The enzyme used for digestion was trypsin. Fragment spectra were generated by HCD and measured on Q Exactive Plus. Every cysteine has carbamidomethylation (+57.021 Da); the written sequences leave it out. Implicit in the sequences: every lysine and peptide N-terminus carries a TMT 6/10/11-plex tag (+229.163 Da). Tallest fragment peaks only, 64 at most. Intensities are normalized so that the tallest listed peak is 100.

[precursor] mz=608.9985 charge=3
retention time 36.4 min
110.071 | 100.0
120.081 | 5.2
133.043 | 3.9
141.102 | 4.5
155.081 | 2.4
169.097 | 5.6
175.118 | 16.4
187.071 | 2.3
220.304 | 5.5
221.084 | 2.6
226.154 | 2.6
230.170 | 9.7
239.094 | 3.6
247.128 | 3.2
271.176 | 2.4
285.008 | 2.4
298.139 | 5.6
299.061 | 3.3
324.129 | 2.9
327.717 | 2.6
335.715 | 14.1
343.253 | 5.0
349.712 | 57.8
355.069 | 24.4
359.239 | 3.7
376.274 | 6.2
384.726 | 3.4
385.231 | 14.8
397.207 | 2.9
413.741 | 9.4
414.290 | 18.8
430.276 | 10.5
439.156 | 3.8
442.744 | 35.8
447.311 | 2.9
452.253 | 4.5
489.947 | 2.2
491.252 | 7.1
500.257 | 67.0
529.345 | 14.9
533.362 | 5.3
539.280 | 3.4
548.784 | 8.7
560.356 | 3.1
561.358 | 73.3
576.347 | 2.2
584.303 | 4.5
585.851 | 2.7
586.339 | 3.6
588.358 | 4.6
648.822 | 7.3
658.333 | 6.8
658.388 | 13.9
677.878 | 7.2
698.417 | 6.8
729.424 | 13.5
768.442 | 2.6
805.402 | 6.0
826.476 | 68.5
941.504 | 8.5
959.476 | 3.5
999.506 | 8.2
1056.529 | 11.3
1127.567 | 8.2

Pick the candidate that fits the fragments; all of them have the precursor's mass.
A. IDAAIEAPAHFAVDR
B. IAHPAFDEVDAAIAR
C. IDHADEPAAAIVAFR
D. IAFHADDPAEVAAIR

Answer: D

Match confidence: 99%
Peak identities: {"110.071": "immonium H", "120.081": "immonium F", "141.102": "internal PA-CO", "169.097": "internal PA", "175.118": "y1", "187.071": "internal AD", "230.170": "tag ion", "271.176": "y2-NH3", "298.139": "internal PAE", "324.129": "internal HAD", "343.253": "b1", "349.712": "b4²⁺", "359.239": "y3", "385.231": "b5²⁺", "397.207": "internal PAEV", "413.741": "y8²⁺", "414.290": "b2", "430.276": "y4", "439.156": "internal HADD", "442.744": "b6²⁺", "491.252": "b7-H2O²⁺", "500.257": "b7²⁺", "529.345": "y5", "533.362": "a3", "539.280": "internal PAEVAA", "548.784": "b8²⁺", "561.358": "b3", "584.303": "b9²⁺", "648.822": "b10²⁺", "658.388": "y6", "698.417": "b4", "729.424": "y7", "826.476": "y8", "941.504": "y9", "999.506": "b7", "1056.529": "y10", "1127.567": "y11"}